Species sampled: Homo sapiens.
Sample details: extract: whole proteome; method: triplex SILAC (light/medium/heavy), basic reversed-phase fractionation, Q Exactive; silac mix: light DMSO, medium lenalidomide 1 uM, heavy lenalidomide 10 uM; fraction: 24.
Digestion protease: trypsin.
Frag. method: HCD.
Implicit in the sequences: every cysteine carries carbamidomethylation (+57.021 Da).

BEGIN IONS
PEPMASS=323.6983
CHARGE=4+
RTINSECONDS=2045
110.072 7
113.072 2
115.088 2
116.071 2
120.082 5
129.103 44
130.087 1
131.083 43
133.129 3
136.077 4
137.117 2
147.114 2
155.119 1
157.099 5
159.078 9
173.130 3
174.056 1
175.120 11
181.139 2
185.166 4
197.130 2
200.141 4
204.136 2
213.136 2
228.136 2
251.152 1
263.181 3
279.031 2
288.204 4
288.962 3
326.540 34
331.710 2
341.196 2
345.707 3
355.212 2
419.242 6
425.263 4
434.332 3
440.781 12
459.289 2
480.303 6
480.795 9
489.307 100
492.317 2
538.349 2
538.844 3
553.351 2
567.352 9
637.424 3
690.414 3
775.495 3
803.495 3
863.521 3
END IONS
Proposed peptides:
1) SAGVPSRVIHIR	99%
Calculated mass: 1290.7521 Da; Mass error: +9.3 ppm; Explained intensity: 82%; Cleavages seen: 9 of 11; Protein match: Polypyrimidine tract-binding protein 1 (PTBP1, P26599); Position in protein: 53-64; Protein's organism: Homo sapiens; Neutral mass: 1290.764 Da
Fragment ions:
  110.072 H immonium
  129.103 GV-CO internal
  131.083 a2
  157.099 GV internal
  159.078 b2
  175.120 y1
  197.130 VP internal
  213.136 y3++
  228.136 AGV internal
  251.152 IH internal
  288.204 y2
  326.540 y8+++
  341.196 PSR internal
  425.263 y3
  440.781 y7++
  480.303 y8-H2O++
  480.795 y8-NH3++
  489.307 y8++
  538.349 y4
  538.844 y9++
  553.351 PSRVI internal
  567.352 y10++
  637.424 y5
  690.414 PSRVIH internal
  863.521 y7-NH3